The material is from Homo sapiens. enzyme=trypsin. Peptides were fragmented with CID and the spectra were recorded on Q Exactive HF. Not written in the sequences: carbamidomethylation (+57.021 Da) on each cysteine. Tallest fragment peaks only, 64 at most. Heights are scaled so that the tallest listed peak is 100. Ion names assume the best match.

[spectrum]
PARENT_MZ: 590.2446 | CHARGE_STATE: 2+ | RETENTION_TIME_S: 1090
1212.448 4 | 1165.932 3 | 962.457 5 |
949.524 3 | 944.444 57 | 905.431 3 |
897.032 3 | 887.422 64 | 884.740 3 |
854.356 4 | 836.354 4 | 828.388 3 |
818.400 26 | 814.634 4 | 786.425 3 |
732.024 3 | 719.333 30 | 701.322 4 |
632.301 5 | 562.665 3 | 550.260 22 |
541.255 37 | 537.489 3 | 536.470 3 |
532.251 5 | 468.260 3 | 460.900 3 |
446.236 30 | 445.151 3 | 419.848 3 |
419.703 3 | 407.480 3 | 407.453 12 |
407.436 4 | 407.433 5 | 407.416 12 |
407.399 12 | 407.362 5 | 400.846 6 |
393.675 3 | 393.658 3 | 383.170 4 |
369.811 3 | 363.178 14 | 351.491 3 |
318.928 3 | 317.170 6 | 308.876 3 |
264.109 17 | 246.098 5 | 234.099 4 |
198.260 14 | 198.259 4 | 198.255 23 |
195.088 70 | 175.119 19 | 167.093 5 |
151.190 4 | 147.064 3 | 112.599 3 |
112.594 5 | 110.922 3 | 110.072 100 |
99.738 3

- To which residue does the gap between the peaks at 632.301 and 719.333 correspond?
  The peaks are 87.032 apart, matching serine (S) with residue mass 87.032.

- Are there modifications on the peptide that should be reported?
  Yes. Modification(s): phosphorylation on S3.

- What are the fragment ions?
  m/z 175.119: y1+ +R
m/z 446.236: y4+ +EAA
m/z 632.301: y6+ +AD
m/z 719.333: y7+ +S
m/z 818.400: y8+ +V
m/z 195.088: b2+ +HG
m/z 701.322: y7-H2O+
m/z 887.422: y9-H3PO4+
m/z 944.444: y10-H3PO4+
m/z 264.109: b3-H3PO4+
m/z 363.178: b4-H3PO4+
m/z 836.354: b9-H3PO4+
m/z 167.093: a2+
m/z 541.255: p-H3PO4++
m/z 110.072: imm. H

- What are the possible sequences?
  HGS[+79.9663]VSADEAAR (prob. 99%)